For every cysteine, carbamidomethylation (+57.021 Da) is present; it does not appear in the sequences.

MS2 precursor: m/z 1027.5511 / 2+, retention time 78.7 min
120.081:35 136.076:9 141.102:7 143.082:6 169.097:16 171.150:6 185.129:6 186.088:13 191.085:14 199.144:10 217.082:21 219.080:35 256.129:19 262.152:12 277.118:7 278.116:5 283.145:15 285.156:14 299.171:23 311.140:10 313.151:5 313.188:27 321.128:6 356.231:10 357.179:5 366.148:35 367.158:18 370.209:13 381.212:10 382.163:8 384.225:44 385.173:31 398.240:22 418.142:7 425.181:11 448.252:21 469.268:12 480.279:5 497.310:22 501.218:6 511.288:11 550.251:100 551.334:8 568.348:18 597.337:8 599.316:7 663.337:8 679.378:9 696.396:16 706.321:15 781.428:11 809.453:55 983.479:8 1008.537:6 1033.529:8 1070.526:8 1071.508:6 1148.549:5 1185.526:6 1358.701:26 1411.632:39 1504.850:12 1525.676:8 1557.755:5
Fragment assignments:
- y3, 382.163
- y5, 550.251
- y6, 663.337
- y10, 1033.529
- y11, 1148.549
- y13, 1358.701
- b2, 199.144
- b3, 313.188
- b4, 384.225
- b5, 497.310
- b6, 568.348
- b7, 696.396
- b15, 1504.850
- y2-H2O, 277.118
- b5-NH3, 480.279
- b7-NH3, 679.378
- a2, 171.150
- a4, 356.231
- int. PAS, 256.129
- int. VNA, 285.156
- int. NAL, 299.171
- int. NALA, 370.209
- int. PASE, 385.173
- int. VNAL, 398.240
- int. PIDGK, 511.288
- immonium F, 120.081
Possible peptides:
1) VVNALAQPIDGKGQIPASEF (firm)
PTMs: none; Elemental formula: C92H148N24O29; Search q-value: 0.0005; Protein: ATP synthase subunit alpha, chloroplastic (atpA, P06283); Residues: 108-127; Protein's organism: Marchantia polymorpha; Neutral mass: 2053.088 Da; Cleavage: one end was not made by the enzyme

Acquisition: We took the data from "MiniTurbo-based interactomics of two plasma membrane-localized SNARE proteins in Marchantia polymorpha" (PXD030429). Source organism: Marchantia polymorpha. Proteins were digested with trypsin. Acquisition details: instrument Q Exactive, fragmentation HCD.